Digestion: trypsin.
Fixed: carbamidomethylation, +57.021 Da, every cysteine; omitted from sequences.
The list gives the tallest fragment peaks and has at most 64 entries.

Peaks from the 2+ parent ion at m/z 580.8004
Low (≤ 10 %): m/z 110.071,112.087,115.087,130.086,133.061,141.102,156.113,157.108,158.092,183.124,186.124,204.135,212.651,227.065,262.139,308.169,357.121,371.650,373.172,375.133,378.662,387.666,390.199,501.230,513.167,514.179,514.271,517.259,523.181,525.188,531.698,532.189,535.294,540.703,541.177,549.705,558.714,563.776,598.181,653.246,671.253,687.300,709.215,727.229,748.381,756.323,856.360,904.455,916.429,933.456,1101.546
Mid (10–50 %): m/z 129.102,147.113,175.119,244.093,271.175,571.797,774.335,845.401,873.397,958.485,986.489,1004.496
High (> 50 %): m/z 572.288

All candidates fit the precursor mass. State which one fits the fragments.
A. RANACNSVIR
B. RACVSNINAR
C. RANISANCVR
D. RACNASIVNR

A fits best.

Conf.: high, 99%
Assignments: 572.288 precursor-NH3++ | 175.119 y1 | 873.397 b8 | 958.485 a9 | 1004.496 y9 | 774.335 b7 | 571.797 precursor-H2O++ | 986.489 b9 | 845.401 a8 | 271.175 y2-NH3 | 933.456 y8 | 378.662 b7-H2O++ | 387.666 b7++ | 112.087 immonium R-NH3 | 856.360 b8-NH3 | 157.108 y1-H2O | 756.323 b7-H2O | 158.092 y1-NH3 | 916.429 y8-NH3 | 748.381 y6 | 687.300 b6